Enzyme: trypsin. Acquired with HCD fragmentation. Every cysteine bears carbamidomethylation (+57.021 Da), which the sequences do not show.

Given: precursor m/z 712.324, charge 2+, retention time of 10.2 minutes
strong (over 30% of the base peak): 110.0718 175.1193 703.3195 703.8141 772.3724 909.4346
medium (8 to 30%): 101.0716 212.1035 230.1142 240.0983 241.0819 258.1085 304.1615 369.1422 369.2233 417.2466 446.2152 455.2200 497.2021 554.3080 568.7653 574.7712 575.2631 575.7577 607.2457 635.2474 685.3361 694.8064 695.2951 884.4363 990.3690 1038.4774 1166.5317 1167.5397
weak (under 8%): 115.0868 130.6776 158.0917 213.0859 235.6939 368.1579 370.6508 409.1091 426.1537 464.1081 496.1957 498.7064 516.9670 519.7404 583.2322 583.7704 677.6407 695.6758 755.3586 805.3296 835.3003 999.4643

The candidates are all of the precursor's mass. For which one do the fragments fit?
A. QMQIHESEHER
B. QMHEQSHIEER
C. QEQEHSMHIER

C; QEQEHSMHIER. Matched fragment ions of the b and y series: 2 for A, 2 for B and 13 for C.

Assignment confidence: confident
Assigned peaks:
* 101.0716 = a1
* 110.0718 = imm(H)
* 158.0917 = y1-NH3
* 175.1193 = y1
* 230.1142 = a2
* 240.0983 = b2-H2O
* 241.0819 = b2-NH3
* 258.1085 = b2
* 304.1615 = y2
* 368.1579 = b3-H2O
* 369.1422 = b3-NH3
* 417.2466 = y3
* 446.2152 = y7-H2O 2+
* 455.2200 = y7 2+
* 497.2021 = b4-H2O
* 519.7404 = y8 2+
* 554.3080 = y4
* 574.7712 = y9-H2O 2+
* 575.2631 = y9-NH3 2+
* 583.7704 = y9 2+
* 635.2474 = b5-NH3
* 685.3361 = y5
* 703.3195 = prec-H2O 2+
* 703.8141 = prec-NH3 2+
* 755.3586 = y6-NH3
* 772.3724 = y6
* 909.4346 = y7
* 990.3690 = b8-NH3
* 1038.4774 = y8
* 1166.5317 = y9
* 1167.5397 = y9 13C